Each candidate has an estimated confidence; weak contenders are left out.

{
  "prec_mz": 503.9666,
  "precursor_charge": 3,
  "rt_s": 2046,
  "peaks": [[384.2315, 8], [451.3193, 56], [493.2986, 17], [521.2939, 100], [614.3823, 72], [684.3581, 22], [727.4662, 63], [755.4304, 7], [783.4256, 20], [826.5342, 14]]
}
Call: RLNHYVLYK(tmtpro)
Conf.: very strong, 99%
Modifications: a TMTpro tag on K9; Formula: C65[13C]7H113N17[15N]2O16; Calculated mass: 1508.8788 Da; Precursor mass error: -0.6 ppm; Share of listed intensity explained: 100%; Bond coverage: 6 of 8; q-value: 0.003; Protein's organism: Homo sapiens; Measured neutral mass: 1508.878 Da
Interpreted peaks:
* 451.3193 = y1
* 614.3823 = y2
* 727.4662 = y3
* 826.5342 = y4
* 384.2315 = b3
* 521.2939 = b4
* 684.3581 = b5
* 783.4256 = b6
* 493.2986 = a4
* 755.4304 = a6

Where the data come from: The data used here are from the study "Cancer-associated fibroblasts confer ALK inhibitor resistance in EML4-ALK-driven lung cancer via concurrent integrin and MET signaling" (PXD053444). Origin (species): Homo sapiens. Protein cleavage by trypsin. Data were collected on Q Exactive.